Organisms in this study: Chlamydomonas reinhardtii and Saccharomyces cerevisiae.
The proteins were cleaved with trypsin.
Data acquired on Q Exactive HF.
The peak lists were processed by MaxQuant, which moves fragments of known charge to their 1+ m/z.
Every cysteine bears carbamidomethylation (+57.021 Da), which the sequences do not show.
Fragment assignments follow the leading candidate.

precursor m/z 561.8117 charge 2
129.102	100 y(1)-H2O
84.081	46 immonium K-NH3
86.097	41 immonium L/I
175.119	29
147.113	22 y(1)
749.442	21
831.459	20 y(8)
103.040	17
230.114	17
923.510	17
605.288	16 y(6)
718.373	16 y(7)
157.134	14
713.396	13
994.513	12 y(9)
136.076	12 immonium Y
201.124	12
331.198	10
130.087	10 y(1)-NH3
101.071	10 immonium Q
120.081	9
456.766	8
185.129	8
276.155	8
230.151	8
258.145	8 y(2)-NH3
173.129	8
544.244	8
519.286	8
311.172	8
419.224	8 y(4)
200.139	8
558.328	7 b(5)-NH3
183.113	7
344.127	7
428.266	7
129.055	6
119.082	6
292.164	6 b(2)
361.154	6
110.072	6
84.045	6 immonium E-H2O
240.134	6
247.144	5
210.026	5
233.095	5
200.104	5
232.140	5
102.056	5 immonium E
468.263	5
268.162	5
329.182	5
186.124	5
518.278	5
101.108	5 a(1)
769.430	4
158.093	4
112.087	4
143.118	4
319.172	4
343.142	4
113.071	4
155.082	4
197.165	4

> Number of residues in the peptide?
It contains 10 residues.

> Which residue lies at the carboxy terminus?
Residue: lysine (K).

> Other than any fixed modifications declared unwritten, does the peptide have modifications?
None.

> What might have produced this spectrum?
  KYIIGESGQK (prob. 99%)

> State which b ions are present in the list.
b2.

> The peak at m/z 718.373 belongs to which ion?
Identity of m/z 718.373: y(7) - the last 7 residues (IGESGQK), charge 1+.

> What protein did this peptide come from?
ATP-dependent RNA helicase DBP10 (DBP10, Q12389, Saccharomyces cerevisiae), residues 855 to 864.

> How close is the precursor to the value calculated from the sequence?
From the calculated m/z, 561.8113, an error of +0.7 ppm follows.